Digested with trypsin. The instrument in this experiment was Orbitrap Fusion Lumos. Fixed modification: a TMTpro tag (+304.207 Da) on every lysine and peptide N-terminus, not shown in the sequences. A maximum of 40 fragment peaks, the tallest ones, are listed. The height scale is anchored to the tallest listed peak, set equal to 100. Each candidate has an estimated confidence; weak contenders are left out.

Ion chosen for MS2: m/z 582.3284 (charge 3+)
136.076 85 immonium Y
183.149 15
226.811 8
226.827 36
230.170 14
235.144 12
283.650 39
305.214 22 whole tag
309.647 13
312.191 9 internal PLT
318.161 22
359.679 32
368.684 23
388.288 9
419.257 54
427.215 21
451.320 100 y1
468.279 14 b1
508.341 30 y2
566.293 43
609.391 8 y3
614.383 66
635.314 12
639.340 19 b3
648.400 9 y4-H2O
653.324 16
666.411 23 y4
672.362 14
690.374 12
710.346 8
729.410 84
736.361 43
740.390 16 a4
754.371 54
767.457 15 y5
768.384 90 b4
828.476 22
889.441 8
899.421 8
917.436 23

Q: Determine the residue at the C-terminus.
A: K = lysine.

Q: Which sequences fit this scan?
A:
1. YNGEPLTGTGK | confident
Likely also present: NM[+15.9949]STYVDYK/3 at m/z 582.31, with b2 (566.293); y2 (614.383); b3 (653.324); y3 (729.410); b4 (754.371); y4 (828.476); b5 (917.436)